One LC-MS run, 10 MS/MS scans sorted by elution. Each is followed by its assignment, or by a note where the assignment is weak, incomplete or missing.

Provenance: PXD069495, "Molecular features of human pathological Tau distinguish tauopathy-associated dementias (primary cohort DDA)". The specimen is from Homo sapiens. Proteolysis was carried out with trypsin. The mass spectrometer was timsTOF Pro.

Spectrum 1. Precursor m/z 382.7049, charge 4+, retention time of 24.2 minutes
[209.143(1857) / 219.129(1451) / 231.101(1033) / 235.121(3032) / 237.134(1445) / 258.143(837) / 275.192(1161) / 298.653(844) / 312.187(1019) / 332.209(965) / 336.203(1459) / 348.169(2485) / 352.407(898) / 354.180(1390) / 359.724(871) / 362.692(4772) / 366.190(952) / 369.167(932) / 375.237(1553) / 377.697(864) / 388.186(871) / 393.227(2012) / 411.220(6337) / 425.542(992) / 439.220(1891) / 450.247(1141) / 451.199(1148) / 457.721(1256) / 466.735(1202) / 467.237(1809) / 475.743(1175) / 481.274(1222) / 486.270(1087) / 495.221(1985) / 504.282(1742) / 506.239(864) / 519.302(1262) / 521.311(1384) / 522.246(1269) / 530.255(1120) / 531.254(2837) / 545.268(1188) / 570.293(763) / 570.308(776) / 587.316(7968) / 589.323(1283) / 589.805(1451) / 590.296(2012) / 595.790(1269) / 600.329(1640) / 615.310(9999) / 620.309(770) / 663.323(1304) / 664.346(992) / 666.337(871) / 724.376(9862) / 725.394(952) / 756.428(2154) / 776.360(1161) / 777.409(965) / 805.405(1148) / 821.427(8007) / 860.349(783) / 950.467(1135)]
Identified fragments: 231.101 [internal ET] | 235.121 [internal PH] | 237.134 [internal VH] | 332.209 [b3-H2O] | 336.203 [internal VHV] | 354.180 [y6-NH3++] | 362.692 [y6++] | 375.237 [y3] | 411.220 [y7++] | 439.220 [y11+++] | 451.199 [internal HT[Dehydrated]ET] | 466.735 [y8-H2O++] | 475.743 [y8++] | 486.270 [y4-H2O] | 495.221 [internal HVEE] | 504.282 [y4] | 531.254 [y9-H2O++] | 570.293 [y5-NH3] | 587.316 [y5] | 589.805 [y10++] | 724.376 [y6] | 821.427 [y7] | 950.467 [y8]
Peptide matches:
- LVHVEEPHT[Dehydrated]ETVR: probable
Calculated monoisotopic mass: 1526.7841 Da; Intensity explained: 52%; Measured neutral mass: 1526.790 Da

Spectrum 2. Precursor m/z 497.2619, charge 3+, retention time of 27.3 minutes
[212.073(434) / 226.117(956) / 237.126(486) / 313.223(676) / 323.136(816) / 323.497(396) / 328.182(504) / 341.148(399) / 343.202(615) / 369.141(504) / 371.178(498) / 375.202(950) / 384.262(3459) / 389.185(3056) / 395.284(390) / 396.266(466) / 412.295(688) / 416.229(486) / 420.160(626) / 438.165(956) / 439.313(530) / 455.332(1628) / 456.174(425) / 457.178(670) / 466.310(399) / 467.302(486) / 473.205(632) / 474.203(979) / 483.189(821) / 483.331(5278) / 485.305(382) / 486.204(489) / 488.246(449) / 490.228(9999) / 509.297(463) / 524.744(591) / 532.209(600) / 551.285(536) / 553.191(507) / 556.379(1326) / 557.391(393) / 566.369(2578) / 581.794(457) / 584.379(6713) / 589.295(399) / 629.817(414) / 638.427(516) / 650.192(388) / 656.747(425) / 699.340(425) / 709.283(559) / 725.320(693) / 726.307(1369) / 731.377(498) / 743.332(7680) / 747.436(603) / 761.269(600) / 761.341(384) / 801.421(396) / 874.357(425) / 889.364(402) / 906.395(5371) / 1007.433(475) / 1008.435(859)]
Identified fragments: 313.223 [b3] | 369.141 [internal N[Ammonia-loss]GVD] | 375.202 [y3] | 384.262 [b4] | 455.332 [a5] | 466.310 [b5-NH3] | 473.205 [y4-NH3] | 483.331 [b5] | 490.228 [y4] | 556.379 [a6] | 566.369 [b6-H2O] | 584.379 [b6] | 589.295 [y5] | 725.320 [y7-H2O] | 726.307 [y7-NH3] | 743.332 [y7] | 747.436 [b7] | 889.364 [y8-NH3] | 906.395 [y8] | 1007.433 [y9]
Peptide matches:
- KLAAVTYN[Ammonia-loss]GVDNNK: favoured
Measured neutral mass: 1488.764 Da

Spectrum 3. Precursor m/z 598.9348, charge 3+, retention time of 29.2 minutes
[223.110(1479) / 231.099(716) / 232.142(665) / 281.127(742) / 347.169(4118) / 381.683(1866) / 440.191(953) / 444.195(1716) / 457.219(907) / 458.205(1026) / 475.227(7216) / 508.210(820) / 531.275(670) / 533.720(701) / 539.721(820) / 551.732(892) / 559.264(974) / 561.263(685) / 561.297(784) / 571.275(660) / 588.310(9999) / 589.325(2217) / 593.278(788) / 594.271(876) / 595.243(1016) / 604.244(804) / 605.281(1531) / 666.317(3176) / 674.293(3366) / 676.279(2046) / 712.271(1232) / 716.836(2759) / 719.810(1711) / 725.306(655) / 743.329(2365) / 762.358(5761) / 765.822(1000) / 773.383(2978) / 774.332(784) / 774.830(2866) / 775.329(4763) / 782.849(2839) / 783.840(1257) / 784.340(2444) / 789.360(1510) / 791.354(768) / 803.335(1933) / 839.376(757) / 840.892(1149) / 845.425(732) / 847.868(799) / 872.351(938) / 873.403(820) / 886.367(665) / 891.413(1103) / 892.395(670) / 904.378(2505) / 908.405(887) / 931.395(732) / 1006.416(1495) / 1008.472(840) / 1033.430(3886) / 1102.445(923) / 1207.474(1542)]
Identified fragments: 231.099 [b2] | 232.142 [y2] | 281.127 [b4++] | 347.169 [y3] | 381.683 [y6++] | 457.219 [y4-H2O] | 458.205 [y4-NH3] | 475.227 [y4] | 508.210 [b8-H2O++] | 559.264 [internal C[Propionamide]RDI] | 588.310 [y5] | 595.243 [b9-H2O++] | 604.244 [b9++] | 676.279 [b5] | 762.358 [y6] | 774.332 [y12-NH3++] | 782.849 [y12++] | 789.360 [b6] | 873.403 [y7-H2O] | 886.367 [b7-H2O] | 891.413 [y7] | 904.378 [b7] | 1006.416 [y8] | 1033.430 [b8] | 1207.474 [b9]
Peptide matches:
- TEC[Propionamide]RDIDEC[Propionamide]LQN[Deamidated]GR: secure
Calculated monoisotopic mass: 1793.7672 Da; Intensity explained: 50%; Measured neutral mass: 1793.783 Da

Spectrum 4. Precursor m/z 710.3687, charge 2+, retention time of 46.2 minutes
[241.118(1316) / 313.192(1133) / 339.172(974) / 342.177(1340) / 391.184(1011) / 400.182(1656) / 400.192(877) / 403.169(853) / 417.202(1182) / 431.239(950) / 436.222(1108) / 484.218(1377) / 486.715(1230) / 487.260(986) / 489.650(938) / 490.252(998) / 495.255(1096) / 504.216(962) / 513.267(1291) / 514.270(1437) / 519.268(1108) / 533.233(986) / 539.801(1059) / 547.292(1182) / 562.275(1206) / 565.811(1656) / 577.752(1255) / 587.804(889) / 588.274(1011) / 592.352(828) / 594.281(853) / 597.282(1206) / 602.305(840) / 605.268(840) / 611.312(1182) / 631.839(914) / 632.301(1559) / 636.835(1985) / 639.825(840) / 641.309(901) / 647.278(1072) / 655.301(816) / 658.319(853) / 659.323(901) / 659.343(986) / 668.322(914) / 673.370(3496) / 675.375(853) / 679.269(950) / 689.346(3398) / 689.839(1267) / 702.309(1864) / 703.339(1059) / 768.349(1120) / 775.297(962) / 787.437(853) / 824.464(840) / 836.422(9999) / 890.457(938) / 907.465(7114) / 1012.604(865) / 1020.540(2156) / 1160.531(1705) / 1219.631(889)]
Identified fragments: 400.182 [b4] | 431.239 [y4] | 495.255 [b5-H2O] | 513.267 [b5] | 565.811 [y10-H2O++] | 673.370 [y6] | 836.422 [y7] | 907.465 [y8] | 1020.540 [y9] | 1219.631 [y11]
Peptide matches:
- AEAQLAYELQGAR: secure
Calculated monoisotopic mass: 1418.7154 Da; Intensity explained: 33%; Measured neutral mass: 1418.723 Da

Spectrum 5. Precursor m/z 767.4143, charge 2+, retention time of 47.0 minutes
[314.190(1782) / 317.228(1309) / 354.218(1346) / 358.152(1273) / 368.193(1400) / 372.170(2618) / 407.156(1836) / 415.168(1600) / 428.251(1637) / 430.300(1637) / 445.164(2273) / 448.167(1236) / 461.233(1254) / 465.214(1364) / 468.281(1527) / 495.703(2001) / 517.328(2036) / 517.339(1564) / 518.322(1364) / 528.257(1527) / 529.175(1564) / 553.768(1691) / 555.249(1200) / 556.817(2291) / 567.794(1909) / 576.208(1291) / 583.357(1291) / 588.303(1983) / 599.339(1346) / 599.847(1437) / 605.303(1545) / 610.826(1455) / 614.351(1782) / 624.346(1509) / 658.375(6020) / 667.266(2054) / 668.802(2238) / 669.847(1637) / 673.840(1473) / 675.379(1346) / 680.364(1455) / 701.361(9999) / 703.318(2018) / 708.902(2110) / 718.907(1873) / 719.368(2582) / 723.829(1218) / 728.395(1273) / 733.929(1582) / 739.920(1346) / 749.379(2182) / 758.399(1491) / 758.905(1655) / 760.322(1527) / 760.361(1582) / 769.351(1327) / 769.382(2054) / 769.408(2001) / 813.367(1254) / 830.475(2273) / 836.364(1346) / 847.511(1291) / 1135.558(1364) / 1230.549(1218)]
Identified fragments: 430.300 [y4] | 517.339 [y5] | 567.794 [y11++] | 588.303 [b7] | 624.346 [y12++] | 703.318 [b8] | 758.399 [p-H2O++] | 758.905 [p-NH3++]
Peptide matches:
- GAGTLSTDKGESLGIK: uncertain
Measured neutral mass: 1532.814 Da

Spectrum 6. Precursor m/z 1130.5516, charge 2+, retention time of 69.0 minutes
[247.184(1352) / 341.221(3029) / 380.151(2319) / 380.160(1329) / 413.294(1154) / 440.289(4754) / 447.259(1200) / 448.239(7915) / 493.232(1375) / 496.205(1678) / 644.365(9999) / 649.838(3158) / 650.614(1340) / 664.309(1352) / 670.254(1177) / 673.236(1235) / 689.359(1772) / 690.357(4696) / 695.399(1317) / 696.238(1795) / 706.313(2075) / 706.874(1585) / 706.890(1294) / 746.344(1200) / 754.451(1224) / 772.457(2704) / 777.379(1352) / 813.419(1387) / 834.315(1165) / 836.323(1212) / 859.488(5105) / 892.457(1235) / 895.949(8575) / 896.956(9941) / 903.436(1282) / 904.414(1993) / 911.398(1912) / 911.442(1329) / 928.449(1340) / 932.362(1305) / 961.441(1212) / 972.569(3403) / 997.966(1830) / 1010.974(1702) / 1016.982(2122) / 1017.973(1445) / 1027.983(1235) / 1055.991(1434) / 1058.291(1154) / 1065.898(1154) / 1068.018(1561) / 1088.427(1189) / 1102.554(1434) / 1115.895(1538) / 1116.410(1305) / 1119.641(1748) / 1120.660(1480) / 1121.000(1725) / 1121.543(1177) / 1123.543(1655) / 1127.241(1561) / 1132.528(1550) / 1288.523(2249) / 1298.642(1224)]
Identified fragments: 341.221 [b4] | 440.289 [b5] | 448.239 [y4] | 644.365 [y6] | 706.313 [b7] | 754.451 [y7-H2O] | 772.457 [y7] | 859.488 [y8] | 972.569 [y9] | 1016.982 [y18++] | 1119.641 [y10] | 1121.543 [p-H2O++] | 1288.523 [b12]
Peptide matches:
- GAVLVC[Trioxidation]DM[Oxidation]SSNFLSKPVDVSK: probable
Calculated monoisotopic mass: 2259.0763 Da; Intensity explained: 34%; Measured neutral mass: 2259.089 Da

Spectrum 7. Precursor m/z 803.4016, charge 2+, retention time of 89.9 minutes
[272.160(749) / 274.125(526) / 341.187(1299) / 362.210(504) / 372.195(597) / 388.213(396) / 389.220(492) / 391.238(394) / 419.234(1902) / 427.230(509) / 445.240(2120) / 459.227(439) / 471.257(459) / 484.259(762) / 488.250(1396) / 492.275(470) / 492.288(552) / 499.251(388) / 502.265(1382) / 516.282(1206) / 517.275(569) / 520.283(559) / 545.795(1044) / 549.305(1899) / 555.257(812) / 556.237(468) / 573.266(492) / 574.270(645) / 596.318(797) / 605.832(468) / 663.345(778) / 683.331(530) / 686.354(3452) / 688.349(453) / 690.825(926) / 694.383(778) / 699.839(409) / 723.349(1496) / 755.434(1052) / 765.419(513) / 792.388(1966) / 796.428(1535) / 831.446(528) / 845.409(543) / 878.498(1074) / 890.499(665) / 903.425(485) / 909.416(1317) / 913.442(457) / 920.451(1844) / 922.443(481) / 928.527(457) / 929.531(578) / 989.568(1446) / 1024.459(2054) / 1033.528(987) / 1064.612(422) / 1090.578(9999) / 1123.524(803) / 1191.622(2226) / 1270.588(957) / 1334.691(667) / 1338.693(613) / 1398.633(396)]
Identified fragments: 372.195 [b3] | 388.213 [y4] | 427.230 [y5-H2O] | 445.240 [y5] | 459.227 [b4] | 499.251 [y6-NH3] | 516.282 [y6] | 517.275 [y10++] | 555.257 [b5-H2O] | 556.237 [b5-NH3] | 573.266 [b5] | 663.345 [y7] | 686.354 [b6] | 792.388 [y8] | 903.425 [y9-NH3] | 920.451 [y9] | 1033.528 [y10]
Peptide matches:
- [Glu->pyro-Glu]-ELFSNLQEFAGPSGK: favoured
Measured neutral mass: 1604.789 Da

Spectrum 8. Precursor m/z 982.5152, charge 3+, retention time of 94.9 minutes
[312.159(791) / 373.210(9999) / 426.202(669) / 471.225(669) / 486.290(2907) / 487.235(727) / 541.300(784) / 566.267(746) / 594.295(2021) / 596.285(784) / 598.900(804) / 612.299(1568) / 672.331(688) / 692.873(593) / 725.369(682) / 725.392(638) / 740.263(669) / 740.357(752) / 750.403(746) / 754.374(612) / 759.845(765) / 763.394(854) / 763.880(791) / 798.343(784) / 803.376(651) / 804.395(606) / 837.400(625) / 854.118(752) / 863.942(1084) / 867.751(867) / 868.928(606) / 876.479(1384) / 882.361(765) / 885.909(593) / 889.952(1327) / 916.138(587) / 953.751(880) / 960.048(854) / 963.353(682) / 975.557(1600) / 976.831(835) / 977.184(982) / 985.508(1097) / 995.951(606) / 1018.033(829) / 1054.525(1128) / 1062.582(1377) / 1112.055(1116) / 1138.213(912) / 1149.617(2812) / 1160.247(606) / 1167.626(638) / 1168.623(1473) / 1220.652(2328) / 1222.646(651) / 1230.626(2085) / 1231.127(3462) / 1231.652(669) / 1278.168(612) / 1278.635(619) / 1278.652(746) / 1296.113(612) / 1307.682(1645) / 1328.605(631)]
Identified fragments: 373.210 [y3] | 486.290 [y4] | 754.374 [b14-H2O++] | 763.394 [b14++] | 876.479 [y7] | 889.952 [b17-H2O++] | 975.557 [y8] | 976.831 [p-NH3+++] | 985.508 [b9] | 1062.582 [y9] | 1149.617 [y10] | 1220.652 [y11] | 1230.626 [b23++] | 1231.127 [b23++ isotope] | 1278.168 [b24-H2O++] | 1278.652 [b24-NH3++] | 1307.682 [y12]
Peptide matches:
- [Formyl]-AVDQSVLLMKPDAELSASSVYNLLPEK: outside chance
- AVDQS[Formyl]VLLMKPDAELSASSVYNLLPEK: outside chance
These differ only in where the modification sits.
Measured neutral mass: 2944.524 Da

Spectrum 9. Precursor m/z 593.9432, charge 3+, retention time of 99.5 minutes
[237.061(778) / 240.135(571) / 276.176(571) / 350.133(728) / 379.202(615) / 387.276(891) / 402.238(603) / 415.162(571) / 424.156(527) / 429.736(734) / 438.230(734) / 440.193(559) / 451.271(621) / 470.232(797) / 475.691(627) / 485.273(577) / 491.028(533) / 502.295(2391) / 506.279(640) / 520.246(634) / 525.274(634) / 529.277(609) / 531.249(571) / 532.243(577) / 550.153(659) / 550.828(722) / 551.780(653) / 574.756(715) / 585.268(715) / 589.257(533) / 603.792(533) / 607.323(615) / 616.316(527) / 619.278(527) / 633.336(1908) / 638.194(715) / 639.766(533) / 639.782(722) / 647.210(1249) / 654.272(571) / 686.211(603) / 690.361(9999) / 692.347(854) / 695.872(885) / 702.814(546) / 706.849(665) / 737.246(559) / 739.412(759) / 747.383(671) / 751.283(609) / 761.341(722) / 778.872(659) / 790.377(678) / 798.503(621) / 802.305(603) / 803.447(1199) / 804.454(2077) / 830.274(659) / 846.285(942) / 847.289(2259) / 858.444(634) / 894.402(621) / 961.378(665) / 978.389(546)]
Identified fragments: 240.135 [internal PAA] | 387.276 [y3] | 485.273 [y4-NH3] | 502.295 [y4] | 585.268 [y10++] | 616.316 [y5-NH3] | 633.336 [y5] | 690.361 [y6] | 803.447 [y7] | 846.285 [b8-H2O]
Peptide matches:
- EPAAEIEALLGMDLVR and an iron(III) ion in place of three protons (+52.911 Da), position not fixed by the fragments: uncertain
Measured neutral mass: 1778.808 Da

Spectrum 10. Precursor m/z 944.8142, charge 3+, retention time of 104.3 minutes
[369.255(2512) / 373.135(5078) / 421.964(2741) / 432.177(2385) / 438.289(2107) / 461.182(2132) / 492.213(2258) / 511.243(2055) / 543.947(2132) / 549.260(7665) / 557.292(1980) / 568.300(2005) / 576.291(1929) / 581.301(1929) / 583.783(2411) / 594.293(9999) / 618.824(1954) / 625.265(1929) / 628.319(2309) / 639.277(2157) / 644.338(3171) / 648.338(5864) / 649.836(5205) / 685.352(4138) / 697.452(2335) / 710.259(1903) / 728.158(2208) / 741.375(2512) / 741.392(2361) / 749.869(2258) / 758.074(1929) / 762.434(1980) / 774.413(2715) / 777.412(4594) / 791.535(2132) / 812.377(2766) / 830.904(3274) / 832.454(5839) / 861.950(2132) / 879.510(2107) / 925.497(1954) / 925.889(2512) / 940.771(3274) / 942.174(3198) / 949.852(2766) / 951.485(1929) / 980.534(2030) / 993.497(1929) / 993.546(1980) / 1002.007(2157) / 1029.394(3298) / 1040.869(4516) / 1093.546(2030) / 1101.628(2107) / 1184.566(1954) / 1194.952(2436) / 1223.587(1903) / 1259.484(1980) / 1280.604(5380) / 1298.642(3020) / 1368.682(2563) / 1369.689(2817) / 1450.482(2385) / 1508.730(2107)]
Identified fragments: 373.135 [internal AGED] | 549.260 [y5] | 576.291 [b5-H2O] | 594.293 [b5] | 648.338 [y6] | 741.375 [b6] | 832.454 [y8] | 951.485 [y19-H2O++] | 1184.566 [b11] | 1223.587 [y11] | 1280.604 [y12] | 1368.682 [b13] | 1369.689 [b13 isotope]
Peptide matches:
- FSPYVFN[Deamidated]GGTILAIAGEDFAIVASDTR: favoured
Measured neutral mass: 2831.421 Da